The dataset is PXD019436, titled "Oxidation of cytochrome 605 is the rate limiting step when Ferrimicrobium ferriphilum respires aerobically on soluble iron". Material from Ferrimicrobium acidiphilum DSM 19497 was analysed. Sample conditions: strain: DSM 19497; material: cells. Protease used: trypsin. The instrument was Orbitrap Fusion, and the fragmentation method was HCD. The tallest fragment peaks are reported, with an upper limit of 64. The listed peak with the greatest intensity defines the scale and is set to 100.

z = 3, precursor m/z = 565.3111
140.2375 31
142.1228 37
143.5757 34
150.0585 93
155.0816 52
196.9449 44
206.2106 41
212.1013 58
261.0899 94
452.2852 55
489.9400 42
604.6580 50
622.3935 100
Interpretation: GPVVVGIIEGPAQVVEM (strong, 90%)
Mods: none
Elemental formula: C76H128N18O23S
Theoretical neutral mass: 1692.9120 Da
Precursor mass error: -0.3 ppm
Matched intensity: 54%
Cleavages seen: 4 of 16
Protein match: Nucleoside diphosphate kinase (ndk, A0A0D8FYY3)
Protein's organism: Ferrimicrobium acidiphilum
Measured neutral mass: 1692.911 Da
Specificity: one end was not made by the enzyme
Residues the ladder does not order: G1-P2, G6-I7, I8-E16
Marked peaks:
150.0585,y1+
155.0816,b2+
261.0899,y2-H2O+
452.2852,b5+
622.3935,b7+